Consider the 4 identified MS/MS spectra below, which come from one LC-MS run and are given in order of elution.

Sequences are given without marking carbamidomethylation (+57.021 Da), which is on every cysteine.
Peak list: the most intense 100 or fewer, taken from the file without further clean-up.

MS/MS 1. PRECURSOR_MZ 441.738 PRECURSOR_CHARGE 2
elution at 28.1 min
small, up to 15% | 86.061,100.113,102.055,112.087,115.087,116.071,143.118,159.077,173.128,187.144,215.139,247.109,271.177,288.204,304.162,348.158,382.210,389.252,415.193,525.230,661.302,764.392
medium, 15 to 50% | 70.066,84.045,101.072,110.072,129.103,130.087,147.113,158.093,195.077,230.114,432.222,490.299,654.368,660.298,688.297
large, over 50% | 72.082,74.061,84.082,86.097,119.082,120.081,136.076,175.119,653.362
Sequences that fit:
1. TQYTTLR (prob. 99%)
Calculated monoisotopic mass: 881.4607 Da; Cleavages seen: 5 of 6; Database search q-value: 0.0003; Neutral mass: 881.461 Da
Annotated peaks: a1 = 74.061; imm. Q-NH3 = 84.045; imm. L/I = 86.097; imm. Q = 101.072; imm. R-NH3 = 112.087; imm. Y = 136.076; y1-NH3 = 158.093; y1 = 175.119; TL-CO internal = 187.144; TL internal = 215.139; b2 = 230.114; y2-NH3 = 271.177; y2 = 288.204; y6-H2O++ = 382.210; y3 = 389.252; y4 = 490.299; y5 = 653.362; y5 isotope = 654.368; y6-NH3 = 764.392

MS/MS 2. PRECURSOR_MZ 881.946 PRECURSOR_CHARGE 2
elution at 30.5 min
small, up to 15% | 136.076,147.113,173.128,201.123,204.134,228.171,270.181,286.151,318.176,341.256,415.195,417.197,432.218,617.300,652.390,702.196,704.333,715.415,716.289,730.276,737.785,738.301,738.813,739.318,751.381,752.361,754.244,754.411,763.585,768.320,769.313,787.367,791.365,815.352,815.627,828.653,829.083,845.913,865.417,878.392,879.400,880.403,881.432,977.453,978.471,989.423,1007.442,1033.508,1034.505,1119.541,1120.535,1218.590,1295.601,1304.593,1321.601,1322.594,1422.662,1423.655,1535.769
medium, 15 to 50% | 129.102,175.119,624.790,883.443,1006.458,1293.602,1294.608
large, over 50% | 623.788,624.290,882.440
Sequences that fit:
1. VKLTSDLGASSSGGANNGK (prob. 99%)
Calculated monoisotopic mass: 1761.8857 Da; Cleavages seen: 13 of 18; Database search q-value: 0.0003; Neutral mass: 1761.877 Da
Annotated peaks: y1-H2O = 129.102; y1 = 147.113; y2 = 204.134; b2 = 228.171; y3 = 318.176; b3 = 341.256; y4-NH3 = 415.195; LTSD internal = 417.197; y4 = 432.218; y7 = 617.300; y8 = 704.333; y9 = 791.365; y10 = 878.392; y10 isotope = 879.400; y10 2nd isotope = 880.403; y12-NH3 = 989.423; y12 = 1006.458; y13 = 1119.541; y13 isotope = 1120.535; y15 = 1321.601; y15 isotope = 1322.594

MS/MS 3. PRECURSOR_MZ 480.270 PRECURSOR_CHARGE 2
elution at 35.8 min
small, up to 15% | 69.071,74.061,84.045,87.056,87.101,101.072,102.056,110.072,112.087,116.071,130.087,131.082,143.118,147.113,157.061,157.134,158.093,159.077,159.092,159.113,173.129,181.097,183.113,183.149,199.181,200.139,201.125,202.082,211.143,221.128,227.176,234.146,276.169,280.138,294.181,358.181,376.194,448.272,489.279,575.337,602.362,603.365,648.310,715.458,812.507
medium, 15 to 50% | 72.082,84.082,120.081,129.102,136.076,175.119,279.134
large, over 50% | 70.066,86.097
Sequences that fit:
1. M[Oxidation]PLLISNR (prob. 99%)
Calculated monoisotopic mass: 958.5270 Da; Cleavages seen: 6 of 7; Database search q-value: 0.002; Neutral mass: 958.525 Da
Annotated peaks: imm. P = 70.066; imm. L/I = 86.097; imm. N = 87.056; imm. L/I isotope = 87.101; imm. R-NH3 = 112.087; y1-NH3 = 158.093; IS-CO internal = 173.129; y1 = 175.119; b2-CH4SO = 181.097; IS-H2O internal = 183.113; PL-CO internal = 183.149; LL-CO internal = 199.181; IS internal = 201.125; SN internal = 202.082; PL internal = 211.143; LL internal = 227.176; b3-CH4SO = 294.181; b3 = 358.181; y3 = 376.194; prec-CH4SO++ = 448.272; y4 = 489.279; y5 = 602.362; y5 isotope = 603.365; y6 = 715.458; y7 = 812.507

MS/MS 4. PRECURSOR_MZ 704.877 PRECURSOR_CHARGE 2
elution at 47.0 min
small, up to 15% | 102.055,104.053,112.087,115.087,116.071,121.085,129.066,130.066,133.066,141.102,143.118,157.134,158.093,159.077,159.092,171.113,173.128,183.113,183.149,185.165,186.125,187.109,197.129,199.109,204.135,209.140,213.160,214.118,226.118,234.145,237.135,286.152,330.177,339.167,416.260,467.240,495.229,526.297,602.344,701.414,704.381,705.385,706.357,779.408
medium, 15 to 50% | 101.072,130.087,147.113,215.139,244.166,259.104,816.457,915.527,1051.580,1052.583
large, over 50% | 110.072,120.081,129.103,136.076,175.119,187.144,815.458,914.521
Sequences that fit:
1. GSNVHVNVWAVAR (prob. 99%)
Calculated monoisotopic mass: 1407.7371 Da; Cleavages seen: 8 of 12; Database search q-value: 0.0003; Source protein: Cytochrome P450 98A3 (CYP98A3, O22203); Position in protein: 386-398; Neutral mass: 1407.739 Da
Annotated peaks: imm. H = 110.072; imm. R-NH3 = 112.087; y1-NH3 = 158.093; imm. W = 159.092; y1 = 175.119; b3 = 259.104; y4 = 416.260; a5 = 467.240; b5 = 495.229; y9++ = 526.297; y5 = 602.344; y6 = 701.414; y7 = 815.458; y7 isotope = 816.457; y8 = 914.521; y8 isotope = 915.527; y9 = 1051.580; y9 isotope = 1052.583

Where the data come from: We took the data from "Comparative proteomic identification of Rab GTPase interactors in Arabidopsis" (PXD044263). Sample origin: Arabidopsis thaliana. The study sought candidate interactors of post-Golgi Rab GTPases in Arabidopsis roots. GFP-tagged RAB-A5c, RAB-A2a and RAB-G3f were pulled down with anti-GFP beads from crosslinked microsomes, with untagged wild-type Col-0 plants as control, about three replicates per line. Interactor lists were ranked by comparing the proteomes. Recorded for this sample: strain: Col-0; material: roots; treatment: naphthyl acetic acid; dose: 5 µM; time: 3 days after treatment (17 days growth); medium: 0.3x Murashige and Skoog, 1% sucrose, liquid; extract: anti-GFP co-immunoprecipitation of crosslinked microsomes. Enzymatic digestion was performed using trypsin. The mass spectrometer used for acquisition was Q Exactive.